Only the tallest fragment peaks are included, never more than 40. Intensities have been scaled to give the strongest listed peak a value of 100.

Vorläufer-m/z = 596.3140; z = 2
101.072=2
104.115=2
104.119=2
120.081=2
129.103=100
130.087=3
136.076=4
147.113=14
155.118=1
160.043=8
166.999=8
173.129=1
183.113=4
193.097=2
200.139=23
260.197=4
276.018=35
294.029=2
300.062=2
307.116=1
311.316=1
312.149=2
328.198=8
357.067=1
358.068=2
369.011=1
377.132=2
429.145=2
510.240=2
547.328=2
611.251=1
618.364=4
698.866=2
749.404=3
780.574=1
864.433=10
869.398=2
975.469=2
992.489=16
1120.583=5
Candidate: AKQDMAC(pam)LLK - more likely than not, 75%; something else - less likely, 25%
Precursor neutral mass: 1190.613 Da
Labelled peaks: 129.103 = y1-H2O | 200.139 = b2 | 992.489 = y8 | 147.113 = y1 | 864.433 = y7 | 328.198 = b3 | 1120.583 = y9 | 260.197 = y2 | 183.113 = b2-NH3 | 618.364 = y5 | 749.404 = y6 | 130.087 = y1-NH3 | 547.328 = y4 | 101.072 = Q immonium | 975.469 = y8-NH3 | 377.132 = internal MAC(pam)

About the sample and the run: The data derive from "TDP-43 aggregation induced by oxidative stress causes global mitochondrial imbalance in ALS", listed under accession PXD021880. This one is from Mus musculus. Protease: trypsin. Analysis was carried out on Q Exactive HF. Fragment peaks have been charge-reduced to 1+ wherever their charge could be determined.